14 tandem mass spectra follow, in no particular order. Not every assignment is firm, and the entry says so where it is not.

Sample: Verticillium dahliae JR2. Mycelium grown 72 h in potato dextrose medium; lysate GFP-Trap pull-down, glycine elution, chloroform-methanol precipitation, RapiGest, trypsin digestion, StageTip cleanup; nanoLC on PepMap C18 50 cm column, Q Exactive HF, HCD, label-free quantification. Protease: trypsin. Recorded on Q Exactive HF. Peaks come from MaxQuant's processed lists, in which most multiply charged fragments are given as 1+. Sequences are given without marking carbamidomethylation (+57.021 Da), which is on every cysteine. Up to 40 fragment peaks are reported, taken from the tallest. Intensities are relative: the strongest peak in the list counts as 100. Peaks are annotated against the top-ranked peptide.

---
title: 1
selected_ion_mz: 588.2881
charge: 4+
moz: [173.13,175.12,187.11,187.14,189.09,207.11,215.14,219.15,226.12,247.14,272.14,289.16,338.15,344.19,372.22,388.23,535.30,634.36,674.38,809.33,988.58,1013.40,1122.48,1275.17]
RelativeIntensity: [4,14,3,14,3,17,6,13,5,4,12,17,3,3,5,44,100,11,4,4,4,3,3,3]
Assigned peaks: 175.12: y(1), 289.16: y(2), 388.23: y(3), 535.30: y(4), 634.36: y(5), 809.33: b(7), 272.14: y(2)-NH3, 189.09: a(2), 219.15: internal-VF-CO, 247.14: internal-VF, 338.15: internal-AEH
Leading candidate: DTDKGYELAEHVEAGTVFVNR [strong, 90%]
Mods: none | Molecular formula: C102H156N28O36 | Calculated monoisotopic mass: 2349.1237 Da | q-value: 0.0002

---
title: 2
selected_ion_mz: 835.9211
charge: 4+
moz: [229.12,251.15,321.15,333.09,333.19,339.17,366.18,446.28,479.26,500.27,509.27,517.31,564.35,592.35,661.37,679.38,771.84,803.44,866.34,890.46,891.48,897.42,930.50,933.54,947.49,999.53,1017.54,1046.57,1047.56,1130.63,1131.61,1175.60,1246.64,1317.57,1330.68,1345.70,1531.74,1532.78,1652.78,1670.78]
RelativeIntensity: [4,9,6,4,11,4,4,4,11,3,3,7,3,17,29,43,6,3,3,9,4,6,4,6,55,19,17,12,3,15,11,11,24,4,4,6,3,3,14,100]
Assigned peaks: 333.19: y(2), 446.28: y(3), 517.31: y(4), 803.44: y(7), 890.46: y(8), 947.49: y(9), 1046.57: y(10), 1175.60: y(11), 1246.64: y(12), 1345.70: y(13), 1531.74: y(15), 251.15: b(2), 366.18: b(3), 479.26: b(4), 592.35: b(5), 679.38: b(6), 930.50: b(9), 1017.54: b(10), 509.27: b(10)++, 1130.63: b(11), 661.37: b(6)-H2O, 999.53: b(10)-H2O, 500.27: b(10)-H2O++, 564.35: a(5), 229.12: internal-LD, 333.09: internal-GCD, 339.17: internal-SPPG
Leading candidate: HLDIISPPGSIIGCDYAGEVAEVGSNATALWK [very strong, 99%]
Mods: only the fixed ones | Molecular formula: C148H230N38O48S | Calculated monoisotopic mass: 3339.6445 Da | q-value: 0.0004

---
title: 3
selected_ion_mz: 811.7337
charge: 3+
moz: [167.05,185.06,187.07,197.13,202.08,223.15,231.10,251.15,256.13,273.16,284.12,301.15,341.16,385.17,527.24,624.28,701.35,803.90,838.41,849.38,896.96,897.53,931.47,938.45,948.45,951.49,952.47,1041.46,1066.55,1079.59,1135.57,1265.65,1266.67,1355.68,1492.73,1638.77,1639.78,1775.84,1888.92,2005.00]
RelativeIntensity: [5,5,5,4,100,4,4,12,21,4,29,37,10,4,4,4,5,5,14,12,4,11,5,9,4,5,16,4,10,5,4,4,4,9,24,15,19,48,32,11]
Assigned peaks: 1066.55: y(9), 202.08: b(2), 301.15: b(3), 527.24: b(5), 951.49: y(8)-H2O, 803.90: y(13)-NH3++, 1888.92: y(16)-H2O, 185.06: b(2)-NH3, 284.12: b(3)-NH3, 849.38: b(9)-H2O, 838.41: b(15)-NH3++, 273.16: a(3), 187.07: internal-GE, 197.13: internal-PV, 223.15: internal-HL-CO, 251.15: internal-HL, 341.16: internal-PGW, 624.28: internal-PGEPGW, 701.35: internal-PVEEVF
Leading candidate: SNVEPGEPGWWKPVEEVFHLP [weak, 60%]

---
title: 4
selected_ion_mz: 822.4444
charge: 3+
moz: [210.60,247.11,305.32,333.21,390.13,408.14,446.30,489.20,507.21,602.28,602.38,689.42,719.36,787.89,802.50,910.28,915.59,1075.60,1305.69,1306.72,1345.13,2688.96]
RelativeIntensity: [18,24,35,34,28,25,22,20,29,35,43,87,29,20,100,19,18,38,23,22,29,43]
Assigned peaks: 333.21: y(3), 446.30: y(4), 602.38: y(6), 689.42: y(7), 802.50: y(8), 915.59: y(9), 1075.60: y(10), 1305.69: y(12), 408.14: b(3), 507.21: b(4), 719.36: b(6), 390.13: b(3)-H2O, 489.20: b(4)-H2O, 602.28: b(5)-H2O
Leading candidate: EYDVIVLGTGLTECILSGVLSVK [very strong, 99%]
Mods: only the fixed ones | Molecular formula: C110H185N25O36S | Calculated monoisotopic mass: 2464.3135 Da | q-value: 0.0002

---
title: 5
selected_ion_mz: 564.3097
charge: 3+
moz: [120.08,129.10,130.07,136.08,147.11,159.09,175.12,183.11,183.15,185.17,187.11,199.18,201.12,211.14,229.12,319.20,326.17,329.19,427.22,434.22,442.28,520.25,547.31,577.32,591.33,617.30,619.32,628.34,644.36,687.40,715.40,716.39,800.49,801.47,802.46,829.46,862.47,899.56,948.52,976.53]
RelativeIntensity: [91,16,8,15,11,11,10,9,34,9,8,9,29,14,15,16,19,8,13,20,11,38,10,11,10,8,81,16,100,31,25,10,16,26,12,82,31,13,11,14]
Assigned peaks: 147.11: y(1), 319.20: y(3), 434.22: y(4), 547.31: y(5), 644.36: y(6), 715.40: y(7), 862.47: y(8), 520.25: b(4), 619.32: b(5), 829.46: b(7), 976.53: b(8), 129.10: y(1)-H2O, 201.12: y(2)-NH3, 591.33: a(5), 183.15: internal-PL-CO, 211.14: internal-PL, 229.12: internal-EV, 326.17: internal-EVP, 427.22: internal-PIDT, 120.08: imm. F, 136.08: imm. Y
Leading candidate: YRAEVPLFAPIDTAK [very strong, 99%]
Mods: none | Molecular formula: C79H123N19O22 | Calculated monoisotopic mass: 1689.9090 Da | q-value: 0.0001

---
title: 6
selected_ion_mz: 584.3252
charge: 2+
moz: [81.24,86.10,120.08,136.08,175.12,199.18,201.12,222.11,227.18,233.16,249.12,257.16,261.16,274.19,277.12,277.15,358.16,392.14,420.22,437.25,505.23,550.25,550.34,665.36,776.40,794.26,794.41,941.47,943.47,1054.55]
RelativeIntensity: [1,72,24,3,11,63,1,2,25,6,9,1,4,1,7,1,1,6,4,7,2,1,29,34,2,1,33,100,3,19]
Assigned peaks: 175.12: y(1), 274.19: y(2), 437.25: y(3), 550.34: y(4), 665.36: y(5), 794.41: y(6), 941.47: y(7), 1054.55: y(8), 227.18: b(2), 257.16: y(2)-NH3, 420.22: y(3)-NH3, 776.40: y(6)-H2O, 199.18: a(2), 233.16: internal-LF-CO, 249.12: internal-FE-CO, 261.16: internal-LF, 277.12: internal-FE, 358.16: internal-EDI, 392.14: internal-FED, 505.23: internal-LFED, 86.10: imm. L/I, 120.08: imm. F, 136.08: imm. Y
Leading candidate: ILFEDIYVR [very strong, 99%]
Mods: none | Molecular formula: C56H86N12O15 | Calculated monoisotopic mass: 1166.6336 Da | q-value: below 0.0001

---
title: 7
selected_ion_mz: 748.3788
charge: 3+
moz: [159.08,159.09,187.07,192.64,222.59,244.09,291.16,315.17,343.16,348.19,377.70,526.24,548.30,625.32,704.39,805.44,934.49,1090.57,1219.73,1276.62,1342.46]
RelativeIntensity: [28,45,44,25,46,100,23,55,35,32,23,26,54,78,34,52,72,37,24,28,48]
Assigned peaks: 291.16: y(3), 348.19: y(4), 548.30: y(6), 704.39: y(8), 805.44: y(9), 934.49: y(10), 1090.57: y(12), 187.07: b(2), 244.09: b(3), 343.16: b(4), 159.08: a(2), 315.17: a(4), 625.32: internal-PELGEV, 159.09: imm. W
Leading candidate: GEGVPELGEVWGVETGVSLGSGK [strong, 90%]
Mods: none | Molecular formula: C98H155N25O35 | Calculated monoisotopic mass: 2242.1117 Da | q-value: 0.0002

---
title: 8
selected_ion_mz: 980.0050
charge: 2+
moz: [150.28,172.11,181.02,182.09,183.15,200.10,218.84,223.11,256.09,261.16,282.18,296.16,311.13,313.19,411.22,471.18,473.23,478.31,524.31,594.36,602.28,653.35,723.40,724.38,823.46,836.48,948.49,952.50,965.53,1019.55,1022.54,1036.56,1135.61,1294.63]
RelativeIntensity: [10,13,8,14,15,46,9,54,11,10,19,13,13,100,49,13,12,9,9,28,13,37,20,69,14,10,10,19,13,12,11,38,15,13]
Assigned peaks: 223.11: y(2), 200.10: b(2), 313.19: b(3), 594.36: b(6), 723.40: b(7), 836.48: b(8), 965.53: b(9), 1036.56: b(10), 182.09: b(2)-H2O, 296.16: b(3)-NH3, 948.49: b(9)-NH3, 1019.55: b(10)-NH3, 172.11: a(2), 261.16: internal-LF, 282.18: internal-AIP, 411.22: internal-PLAE, 524.31: internal-PLAEL, 653.35: internal-PLAELE
Leading candidate: QAIPLAELEAVESGGASLFG [strong, 90%]
Mods: none | Molecular formula: C87H139N21O30 | Calculated monoisotopic mass: 1957.9997 Da | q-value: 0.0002

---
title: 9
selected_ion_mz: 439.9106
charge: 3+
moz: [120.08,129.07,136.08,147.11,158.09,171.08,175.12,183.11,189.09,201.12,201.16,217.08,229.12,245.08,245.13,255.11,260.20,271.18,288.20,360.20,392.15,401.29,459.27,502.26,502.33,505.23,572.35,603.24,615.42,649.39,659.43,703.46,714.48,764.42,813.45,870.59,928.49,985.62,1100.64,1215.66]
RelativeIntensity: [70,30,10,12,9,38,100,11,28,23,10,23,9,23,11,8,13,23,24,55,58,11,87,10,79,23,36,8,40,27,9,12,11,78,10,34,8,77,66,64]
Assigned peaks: 175.12: y(1), 360.20: y(3), 459.27: y(4), 572.35: y(5), 201.12: b(2), 158.09: y(1)-NH3, 928.49: y(8)-NH3, 183.11: b(2)-H2O, 120.08: imm. F
Leading candidate: LSATEPFIVGQR [very strong, 98%]
Mods: none | Molecular formula: C59H96N16O18 | Calculated monoisotopic mass: 1316.7089 Da | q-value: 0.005

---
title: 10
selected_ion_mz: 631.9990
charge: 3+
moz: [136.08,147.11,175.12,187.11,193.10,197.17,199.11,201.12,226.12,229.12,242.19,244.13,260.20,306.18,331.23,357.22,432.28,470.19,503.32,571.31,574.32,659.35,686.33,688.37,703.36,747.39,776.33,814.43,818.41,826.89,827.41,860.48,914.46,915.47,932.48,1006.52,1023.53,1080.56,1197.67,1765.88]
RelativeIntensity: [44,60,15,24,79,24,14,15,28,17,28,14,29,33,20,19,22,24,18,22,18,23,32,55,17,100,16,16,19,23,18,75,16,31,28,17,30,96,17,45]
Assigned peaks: 147.11: y(1), 260.20: y(2), 331.23: y(3), 432.28: y(4), 503.32: y(5), 747.39: y(7), 860.48: y(8), 1023.53: y(9), 1080.56: y(10), 1765.88: y(16), 242.19: b(2), 357.22: b(3), 571.31: b(5), 686.33: b(6), 814.43: b(7), 1006.52: y(9)-NH3, 201.12: internal-LD-CO, 229.12: internal-LD, 244.13: internal-DK, 136.08: imm. Y
Leading candidate: KLDVDDKGYIDEATAIK [very strong, 99%]
Mods: none | Molecular formula: C83H136N20O30 | Calculated monoisotopic mass: 1892.9731 Da | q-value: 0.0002

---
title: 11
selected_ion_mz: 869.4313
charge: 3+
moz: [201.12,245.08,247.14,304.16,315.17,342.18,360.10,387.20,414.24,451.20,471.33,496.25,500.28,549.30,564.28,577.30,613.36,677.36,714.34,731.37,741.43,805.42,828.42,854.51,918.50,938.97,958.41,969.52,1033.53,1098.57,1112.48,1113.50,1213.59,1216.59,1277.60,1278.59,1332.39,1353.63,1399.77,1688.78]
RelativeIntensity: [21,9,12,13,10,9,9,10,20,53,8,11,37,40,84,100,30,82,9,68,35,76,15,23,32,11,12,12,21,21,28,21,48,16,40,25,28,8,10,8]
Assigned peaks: 304.16: y(2), 451.20: y(3), 564.28: y(4), 677.36: y(5), 805.42: y(6), 918.50: y(7), 1033.53: y(8), 1277.60: y(10), 315.17: b(3), 414.24: b(4), 577.30: b(5), 731.37: b(7), 828.42: b(8), 1216.59: b(12), 1688.78: b(16), 387.20: y(3)-CH4SO, 500.28: y(4)-CH4SO, 613.36: y(5)-CH4SO, 854.51: y(7)-CH4SO, 714.34: b(7)-NH3, 549.30: a(5), 201.12: internal-SL, 245.08: internal-DE, 342.18: internal-PPF, 360.10: internal-DED, 496.25: internal-PGPPF
Leading candidate: KADVYPGPPFGSLDEDLQILM[Oxidation]ER [very strong, 99%]
Mods: oxidation on M21 | Molecular formula: C116H180N28O38S | Calculated monoisotopic mass: 2605.2734 Da | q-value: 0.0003

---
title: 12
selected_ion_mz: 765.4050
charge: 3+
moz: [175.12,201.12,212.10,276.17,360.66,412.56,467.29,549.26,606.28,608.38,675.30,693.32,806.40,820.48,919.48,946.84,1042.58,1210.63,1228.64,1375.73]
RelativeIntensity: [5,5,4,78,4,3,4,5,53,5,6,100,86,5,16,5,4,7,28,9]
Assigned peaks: 175.12: y(1), 276.17: y(2), 549.26: y(5), 606.28: y(6), 693.32: y(7), 806.40: y(8), 919.48: y(9), 608.38: b(7), 1042.58: b(11), 1228.64: b(13), 1375.73: b(14), 675.30: y(7)-H2O, 201.12: internal-LS, 212.10: internal-GPG
Leading candidate: GLGPGLLSSLFGEFILSGTGDTR [strong, 90%]
Mods: none | Molecular formula: C103H164N26O33 | Calculated monoisotopic mass: 2293.1954 Da | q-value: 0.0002

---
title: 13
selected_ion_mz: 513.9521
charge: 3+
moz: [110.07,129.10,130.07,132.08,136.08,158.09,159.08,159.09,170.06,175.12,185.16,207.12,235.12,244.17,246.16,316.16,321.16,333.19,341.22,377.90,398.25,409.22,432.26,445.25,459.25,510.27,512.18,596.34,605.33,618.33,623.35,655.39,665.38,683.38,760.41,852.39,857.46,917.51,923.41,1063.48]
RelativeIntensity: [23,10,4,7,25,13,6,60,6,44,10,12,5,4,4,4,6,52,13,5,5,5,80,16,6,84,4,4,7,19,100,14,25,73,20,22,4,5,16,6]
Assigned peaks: 175.12: y(1), 409.22: y(3), 510.27: y(4), 623.35: y(5), 760.41: y(6), 857.46: y(7), 398.25: b(3), 596.34: b(5), 683.38: b(6), 917.51: b(8), 459.25: b(8)++, 158.09: y(1)-NH3, 321.16: y(2)-NH3, 605.33: y(5)-H2O, 665.38: b(6)-H2O, 333.19: b(6)-H2O++, 655.39: a(6), 207.12: internal-PH-CO, 235.12: internal-PH, 110.07: imm. H, 136.08: imm. Y
Leading candidate: LQRPTSPHLTAYR [very strong, 99%]
Mods: none | Molecular formula: C68H110N22O19 | Calculated monoisotopic mass: 1538.8318 Da | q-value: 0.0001

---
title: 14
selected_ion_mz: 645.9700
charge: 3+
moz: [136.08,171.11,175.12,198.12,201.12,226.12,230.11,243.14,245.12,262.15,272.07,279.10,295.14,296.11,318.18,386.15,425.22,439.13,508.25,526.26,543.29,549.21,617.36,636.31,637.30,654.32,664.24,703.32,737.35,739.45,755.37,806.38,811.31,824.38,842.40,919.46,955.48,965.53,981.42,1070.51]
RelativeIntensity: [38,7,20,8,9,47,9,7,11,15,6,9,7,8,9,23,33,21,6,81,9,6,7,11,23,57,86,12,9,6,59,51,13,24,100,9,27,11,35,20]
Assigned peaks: 175.12: y(1), 262.15: y(2), 425.22: y(3), 526.26: y(4), 654.32: y(5), 755.37: y(6), 842.40: y(7), 955.48: y(8), 1070.51: y(9), 171.11: b(2), 318.18: b(3), 543.29: b(5), 703.32: b(6), 981.42: b(8), 245.12: y(2)-NH3, 508.25: y(4)-H2O, 636.31: y(5)-H2O, 637.30: y(5)-NH3, 737.35: y(6)-H2O, 198.12: internal-PQ-CO, 201.12: internal-IS, 226.12: internal-PQ, 230.11: internal-TQ, 279.10: internal-YD, 386.15: internal-PQC, 439.13: internal-CYD, 549.21: internal-PQCY, 664.24: internal-PQCYD, 136.08: imm. Y
Leading candidate: LGFPQCYDISTQTYSR [very strong, 99%]
Mods: only the fixed ones | Molecular formula: C85H126N22O28S | Calculated monoisotopic mass: 1934.8833 Da | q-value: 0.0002